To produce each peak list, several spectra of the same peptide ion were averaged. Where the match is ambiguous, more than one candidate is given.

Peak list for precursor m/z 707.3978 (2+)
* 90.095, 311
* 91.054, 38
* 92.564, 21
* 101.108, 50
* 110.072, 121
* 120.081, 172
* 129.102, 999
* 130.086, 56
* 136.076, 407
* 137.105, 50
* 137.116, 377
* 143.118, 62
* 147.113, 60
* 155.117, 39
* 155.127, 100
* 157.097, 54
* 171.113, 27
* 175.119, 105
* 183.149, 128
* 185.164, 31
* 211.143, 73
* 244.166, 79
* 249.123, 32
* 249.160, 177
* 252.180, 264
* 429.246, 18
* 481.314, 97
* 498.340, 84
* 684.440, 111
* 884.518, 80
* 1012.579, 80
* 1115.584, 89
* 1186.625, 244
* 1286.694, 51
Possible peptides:
1. KVACGAAESVPLIR (prob. 99%)
PTMs: none | Molecular formula: C61H108N18O18S | Explained intensity: 22% | Bonds covered: 7 of 13 | Species: Escherichia coli
Fragment assignments:
| m/z | ion |
|---|---|
| 101.108 | a1 |
| 175.119 | y1 |
| 211.143 | b2-NH3 |
| 481.314 | y4-NH3 |
| 498.340 | y4 |
| 684.440 | y6 |
| 884.518 | y8 |
| 1012.579 | y10 |
| 1115.584 | y11 |
| 1186.625 | y12 |

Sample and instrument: The sample comes from Escherichia coli. These are HCD spectra.